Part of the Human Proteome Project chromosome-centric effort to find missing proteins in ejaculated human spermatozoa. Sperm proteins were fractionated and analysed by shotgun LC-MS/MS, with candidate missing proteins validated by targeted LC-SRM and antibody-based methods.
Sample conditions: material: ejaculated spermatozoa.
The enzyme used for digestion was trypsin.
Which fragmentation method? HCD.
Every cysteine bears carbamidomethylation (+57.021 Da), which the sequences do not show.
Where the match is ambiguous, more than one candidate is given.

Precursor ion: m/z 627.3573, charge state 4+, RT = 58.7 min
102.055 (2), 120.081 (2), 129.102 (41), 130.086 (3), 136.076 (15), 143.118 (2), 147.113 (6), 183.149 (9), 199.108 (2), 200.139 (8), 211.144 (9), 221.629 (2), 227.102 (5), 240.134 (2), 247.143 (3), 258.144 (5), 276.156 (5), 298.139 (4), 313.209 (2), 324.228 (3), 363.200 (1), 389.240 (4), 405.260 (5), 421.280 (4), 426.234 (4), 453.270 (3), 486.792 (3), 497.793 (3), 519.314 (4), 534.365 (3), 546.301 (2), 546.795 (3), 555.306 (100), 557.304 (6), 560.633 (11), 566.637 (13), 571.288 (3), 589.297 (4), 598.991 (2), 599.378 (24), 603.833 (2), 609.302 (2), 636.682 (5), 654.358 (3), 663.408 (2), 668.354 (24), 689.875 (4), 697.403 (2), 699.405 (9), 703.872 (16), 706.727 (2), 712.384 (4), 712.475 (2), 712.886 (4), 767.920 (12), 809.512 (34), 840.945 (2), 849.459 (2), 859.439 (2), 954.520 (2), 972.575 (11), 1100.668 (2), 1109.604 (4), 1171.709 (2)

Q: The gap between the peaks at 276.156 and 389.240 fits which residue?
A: Difference 113.084, in line with leucine or isoleucine (L/I) (residue mass 113.084).

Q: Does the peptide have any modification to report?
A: None to report.

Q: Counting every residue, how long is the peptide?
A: 21 residues.

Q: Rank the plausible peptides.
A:
* RREPITLQDPEAKYPLPLIEK, 0.99

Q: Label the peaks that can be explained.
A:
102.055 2 imm. E
120.081 2 none
129.102 41 y1-H2O
130.086 3 y1-NH3
136.076 15 imm. Y
143.118 2 none
147.113 6 y1
183.149 9 int PI-CO
199.108 2 int EP-CO
200.139 8 int AK
211.144 9 int PI
221.629 2 b3++
227.102 5 int EP
240.134 2 none
247.143 3 none
258.144 5 y2-H2O
276.156 5 y2
298.139 4 int PEA
313.209 2 b2
324.228 3 int LPL
363.200 1 int AKY
389.240 4 y3
405.260 5 y7++
421.280 4 int PLPL
426.234 4 int PEAK
453.270 3 int PLIE
486.792 3 y8++
497.793 3 b8++
519.314 4 none
534.365 3 int PLPLI
546.301 2 b9-H2O++
546.795 3 b9-NH3++
555.306 100 b9++
557.304 6 none
560.633 11 none
566.637 13 b14+++
571.288 3 none
589.297 4 int PEAKY
598.991 2 b15+++
599.378 24 y5
603.833 2 b10++
609.302 2 none
636.682 5 b16+++
654.358 3 none
663.408 2 int PLPLIE
668.354 24 b11++
689.875 4 none
697.403 2 none
699.405 9 y12++
703.872 16 b12++
706.727 2 b18+++
712.384 4 none
712.475 2 none
712.886 4 none
767.920 12 b13++
809.512 34 y7
840.945 2 b14-NH3++
849.459 2 b14++
859.439 2 none
954.520 2 b16++
972.575 11 y8
1100.668 2 y9
1109.604 4 b9
1171.709 2 y10

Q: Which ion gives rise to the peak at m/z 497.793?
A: That peak, m/z 497.793, is b8++: the first 8 residues (RREPITLQ), charge 2+.

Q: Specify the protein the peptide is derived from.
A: NADH-cytochrome b5 reductase 2 (CYB5R2, Q6BCY4), residues 5 to 25.

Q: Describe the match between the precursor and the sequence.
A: Calculation gives m/z 627.3562, hence an error of +1.8 ppm.